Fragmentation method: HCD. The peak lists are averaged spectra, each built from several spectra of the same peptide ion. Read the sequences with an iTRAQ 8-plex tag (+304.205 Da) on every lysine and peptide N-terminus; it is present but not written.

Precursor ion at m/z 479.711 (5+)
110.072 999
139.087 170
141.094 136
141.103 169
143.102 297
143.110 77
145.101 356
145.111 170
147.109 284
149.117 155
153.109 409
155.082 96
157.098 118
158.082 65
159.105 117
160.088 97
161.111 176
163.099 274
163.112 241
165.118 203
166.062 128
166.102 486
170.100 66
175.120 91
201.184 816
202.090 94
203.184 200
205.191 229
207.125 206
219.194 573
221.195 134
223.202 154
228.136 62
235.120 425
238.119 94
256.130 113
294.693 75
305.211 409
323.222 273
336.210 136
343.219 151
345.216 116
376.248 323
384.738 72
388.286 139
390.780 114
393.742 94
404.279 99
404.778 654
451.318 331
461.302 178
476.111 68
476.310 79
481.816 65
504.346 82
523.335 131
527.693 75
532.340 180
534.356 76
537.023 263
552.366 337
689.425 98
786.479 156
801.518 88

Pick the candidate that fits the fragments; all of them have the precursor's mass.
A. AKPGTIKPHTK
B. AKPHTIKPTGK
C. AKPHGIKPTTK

Option: A; peptide: AKPGTIKPHTK. Count the b and y ions that match: 11 for A, 3 for B and 4 for C.

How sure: near certain, 99%
Assignments: y1 (451.318), y2 (552.366), y3 (689.425), y3²⁺ (345.216), y4 (786.479), y4²⁺ (393.742), b1 (376.248), b2²⁺ (404.778), b4²⁺ (481.816), b5²⁺ (532.340), b7³⁺ (537.023), y2-H2O (534.356), y3-H2O²⁺ (336.210), y4-H2O²⁺ (384.738), b5-H2O²⁺ (523.335), prec-H2O⁵⁺ (476.111), prec-NH3⁵⁺ (476.310), internal-PGT-H2O (238.119), internal-PGT (256.130), internal-PGTIK (801.518), imm. H (110.072), intact tag (305.211)